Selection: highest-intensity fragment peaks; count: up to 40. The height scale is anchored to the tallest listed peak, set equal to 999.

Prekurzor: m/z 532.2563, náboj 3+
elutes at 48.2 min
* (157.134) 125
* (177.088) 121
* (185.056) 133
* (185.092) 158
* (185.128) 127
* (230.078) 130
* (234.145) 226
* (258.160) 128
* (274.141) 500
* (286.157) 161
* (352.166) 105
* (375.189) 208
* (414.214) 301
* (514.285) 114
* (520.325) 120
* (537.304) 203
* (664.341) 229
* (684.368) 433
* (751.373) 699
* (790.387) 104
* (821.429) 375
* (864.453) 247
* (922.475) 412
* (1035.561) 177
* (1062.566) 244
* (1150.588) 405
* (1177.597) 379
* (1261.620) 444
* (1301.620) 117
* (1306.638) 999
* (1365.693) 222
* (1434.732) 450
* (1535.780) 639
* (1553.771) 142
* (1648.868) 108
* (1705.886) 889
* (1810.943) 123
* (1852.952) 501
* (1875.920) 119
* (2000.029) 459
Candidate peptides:
1. DNSQDLTHFGFVSK, probability 99%
Modified residues: none | Theoretical neutral mass: 1593.7423 Da | Mass error: +3.0 ppm | Cleavages seen: 8 of 13 | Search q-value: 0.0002 | Precursor neutral mass: 1593.747 Da
Interpreted peaks:
230.08	b2
234.15	y2
352.17	int(FGF)
537.30	y5
684.37	y6
821.43	y7
922.48	y8
1035.56	y9
1150.59	y10
1261.62	y11-NH3
1365.69	y12

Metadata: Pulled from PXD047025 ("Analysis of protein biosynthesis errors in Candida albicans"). Sample origin: Candida albicans. Experimental condition: strain: T0; genotype: wild type; material: cells; medium: YPD; time: exponential phase (OD 1.0-1.5). The protease here was trypsin. MS used: Q Exactive.